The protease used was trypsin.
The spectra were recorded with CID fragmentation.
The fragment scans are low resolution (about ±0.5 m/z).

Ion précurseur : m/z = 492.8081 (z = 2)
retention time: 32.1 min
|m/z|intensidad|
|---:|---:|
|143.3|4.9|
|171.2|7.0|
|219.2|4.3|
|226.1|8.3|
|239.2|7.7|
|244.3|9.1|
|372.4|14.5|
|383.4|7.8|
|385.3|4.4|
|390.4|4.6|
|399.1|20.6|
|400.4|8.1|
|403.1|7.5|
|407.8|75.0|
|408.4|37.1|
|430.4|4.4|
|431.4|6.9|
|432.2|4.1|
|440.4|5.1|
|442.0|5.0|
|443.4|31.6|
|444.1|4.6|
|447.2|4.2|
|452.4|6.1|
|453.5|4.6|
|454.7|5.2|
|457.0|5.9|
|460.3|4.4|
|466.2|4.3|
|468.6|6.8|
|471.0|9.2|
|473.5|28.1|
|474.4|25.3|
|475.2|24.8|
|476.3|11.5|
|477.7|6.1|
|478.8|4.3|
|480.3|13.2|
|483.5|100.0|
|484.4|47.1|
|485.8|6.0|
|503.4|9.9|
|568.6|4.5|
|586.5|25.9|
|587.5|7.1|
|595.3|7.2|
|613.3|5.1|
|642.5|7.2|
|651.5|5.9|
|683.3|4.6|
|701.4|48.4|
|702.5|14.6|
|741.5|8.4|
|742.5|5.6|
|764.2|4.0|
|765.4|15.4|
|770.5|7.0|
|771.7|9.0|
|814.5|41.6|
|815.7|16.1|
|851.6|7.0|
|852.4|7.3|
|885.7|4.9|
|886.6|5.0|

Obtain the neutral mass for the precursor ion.
Neutral mass = 2 × (m/z − 1.00728) = 983.602 Da.

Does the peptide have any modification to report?
No, none.

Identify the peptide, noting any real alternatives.
VAIDLTKPK (very high, 99%)

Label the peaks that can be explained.
143.3 (a2); 171.2 (b2); 226.1 (y2-H2O); 244.3 (y2); 372.4 (y3); 399.1 (b4 or y7-H2O++); 407.8 (y7++); 443.4 (y8++); 473.5 (y4); 483.5 (p-H2O++); 568.6 (y5-H2O); 586.5 (y5); 587.5 (y5 isotope); 613.3 (b6); 701.4 (y6); 702.5 (y6 isotope); 741.5 (b7); 814.5 (y7); 815.7 (y7 isotope); 885.7 (y8)

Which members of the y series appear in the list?
y2, y3, y4, y5, y6, y7 and y8.

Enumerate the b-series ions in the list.
b2, b6 and b7.

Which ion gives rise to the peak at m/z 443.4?
m/z 443.4 is labelled y8++, which refers to the last 8 residues (AIDLTKPK), charge 2+.